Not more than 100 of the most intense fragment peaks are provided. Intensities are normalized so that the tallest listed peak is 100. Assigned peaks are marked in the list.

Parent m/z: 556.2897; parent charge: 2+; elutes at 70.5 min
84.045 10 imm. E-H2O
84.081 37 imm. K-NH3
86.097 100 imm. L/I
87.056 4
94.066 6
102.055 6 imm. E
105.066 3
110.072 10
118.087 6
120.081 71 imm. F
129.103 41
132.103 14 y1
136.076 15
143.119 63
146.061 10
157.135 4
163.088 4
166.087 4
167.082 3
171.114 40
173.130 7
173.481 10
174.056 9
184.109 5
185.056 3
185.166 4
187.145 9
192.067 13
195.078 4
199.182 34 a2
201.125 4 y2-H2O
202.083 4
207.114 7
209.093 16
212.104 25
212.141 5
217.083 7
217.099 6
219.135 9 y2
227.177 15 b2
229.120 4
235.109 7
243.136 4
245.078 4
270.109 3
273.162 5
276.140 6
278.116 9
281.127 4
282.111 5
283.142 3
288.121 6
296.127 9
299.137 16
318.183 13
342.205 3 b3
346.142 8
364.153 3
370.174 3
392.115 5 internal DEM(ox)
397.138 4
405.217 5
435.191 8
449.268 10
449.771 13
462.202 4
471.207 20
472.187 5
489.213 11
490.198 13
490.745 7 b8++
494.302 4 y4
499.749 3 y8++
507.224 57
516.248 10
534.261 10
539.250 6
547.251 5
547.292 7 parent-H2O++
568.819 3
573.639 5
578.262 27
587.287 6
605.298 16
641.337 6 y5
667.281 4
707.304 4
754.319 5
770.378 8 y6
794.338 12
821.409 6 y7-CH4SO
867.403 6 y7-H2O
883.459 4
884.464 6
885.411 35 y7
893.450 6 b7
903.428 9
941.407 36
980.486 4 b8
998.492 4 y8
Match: LLDEM(ox)KFSL (prob. 99%)
Mods: oxidation on M5 | Elemental formula: C50H82N10O16S | Calculated mass: 1110.5631 Da | Explained intensity: 34% | Bond coverage: 7 of 8 | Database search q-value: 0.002 | From protein: Protein Aster-A (GRAMD1A, Q96CP6) | Organism: Homo sapiens | Neutral mass: 1110.565 Da | Residues the ladder does not order: K6-F7

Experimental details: This one is from Homo sapiens. Experimental condition: run type: fraction series; strain: SK-N-MC expressing HLA-A*02:01; material: cells; health: Ewing sarcoma; treatment: interferon gamma; dose: 100 IU/mL; time: 24 h; extract: HLA class I peptides (bb7.2 immunoprecipitation); fraction: 1. Note that the peptides were measured with no protease digestion. The peptide ions were fragmented by HCD; the mass spectrometer was Orbitrap Fusion.